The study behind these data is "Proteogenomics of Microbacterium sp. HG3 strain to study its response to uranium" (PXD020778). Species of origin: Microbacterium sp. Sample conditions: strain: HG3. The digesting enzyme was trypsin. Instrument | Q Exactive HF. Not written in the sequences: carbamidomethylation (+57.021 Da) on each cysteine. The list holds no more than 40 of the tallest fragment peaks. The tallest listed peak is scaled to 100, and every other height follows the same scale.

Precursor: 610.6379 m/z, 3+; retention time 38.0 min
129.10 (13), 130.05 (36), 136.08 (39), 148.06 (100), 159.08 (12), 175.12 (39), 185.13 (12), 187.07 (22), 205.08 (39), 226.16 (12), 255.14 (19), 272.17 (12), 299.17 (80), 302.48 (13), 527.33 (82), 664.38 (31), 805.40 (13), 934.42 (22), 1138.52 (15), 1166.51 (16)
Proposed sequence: ERLDAGYETMHGVVPR (prob. 90%)
Modified residues: none | Chemical formula: C78H124N24O25S | Calculated mass: 1828.8890 Da | Intensity explained: 49% | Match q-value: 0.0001
Fragment ions: 527.33 (y5); 136.08 (imm. Y); 175.12 (y1); 664.38 (y6); 934.42 (b8); 187.07 (int DA); 255.14 (y2-NH3); 1166.51 (b10); 1138.52 (a10); 159.08 (int DA-CO); 272.17 (y2)